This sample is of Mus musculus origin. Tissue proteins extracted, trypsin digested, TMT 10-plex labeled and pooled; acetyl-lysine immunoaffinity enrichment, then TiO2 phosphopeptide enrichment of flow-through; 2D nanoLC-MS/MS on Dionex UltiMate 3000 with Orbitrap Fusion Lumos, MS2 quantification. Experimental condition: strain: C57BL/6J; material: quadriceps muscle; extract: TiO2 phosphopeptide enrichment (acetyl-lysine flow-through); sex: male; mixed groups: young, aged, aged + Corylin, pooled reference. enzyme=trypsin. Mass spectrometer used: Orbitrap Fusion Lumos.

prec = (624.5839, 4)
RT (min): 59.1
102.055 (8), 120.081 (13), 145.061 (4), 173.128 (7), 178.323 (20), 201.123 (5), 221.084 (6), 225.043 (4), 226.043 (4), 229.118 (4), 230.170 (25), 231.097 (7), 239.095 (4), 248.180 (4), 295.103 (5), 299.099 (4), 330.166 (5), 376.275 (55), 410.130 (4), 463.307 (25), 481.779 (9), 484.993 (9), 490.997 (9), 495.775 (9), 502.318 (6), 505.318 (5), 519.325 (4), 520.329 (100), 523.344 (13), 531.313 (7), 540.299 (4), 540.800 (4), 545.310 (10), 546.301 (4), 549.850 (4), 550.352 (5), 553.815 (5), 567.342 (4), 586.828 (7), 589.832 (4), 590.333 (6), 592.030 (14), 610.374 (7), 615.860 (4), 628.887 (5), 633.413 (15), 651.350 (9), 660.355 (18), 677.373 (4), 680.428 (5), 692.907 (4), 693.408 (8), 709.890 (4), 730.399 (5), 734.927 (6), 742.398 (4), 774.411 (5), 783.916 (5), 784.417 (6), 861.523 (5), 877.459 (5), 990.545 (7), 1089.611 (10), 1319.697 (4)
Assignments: y3 at 520.329 | y1 at 376.275 | y2 at 463.307 | intact tag at 230.170 | b10++ at 660.355 | y4 at 633.413 | F immonium at 120.081 | b8 at 1089.611 | b8++ at 545.310 | b7++ at 495.775 | b10-H2O++ at 651.350 | a1 at 102.055 | b9-H2O++ at 586.828 | b7 at 990.545 | int. VT-CO at 173.128 | int. TE at 231.097 | y3-H2O at 502.318 | b5 at 730.399 | b6 at 877.459 | int. VT at 201.123 | b12++ at 774.411 | int. VTE at 330.166 | b11++ at 709.890 | int. GS at 145.061 | b10 at 1319.697 | int. EV at 229.118
Best hit: EK(+229.16)GADFLVTEVENGGSLGSK(+229.16)
Confidence: 0.99
Alternative assignments: none close
Theoretical neutral mass: 2494.3321 Da
Precursor error: -10.2 ppm
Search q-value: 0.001
From protein: Pyruvate kinase PKM (Pkm, P52480)
Location: 187-206
Species: Mus musculus
Order not shown by the fragments: E1-D5, T9-E10, N13-S16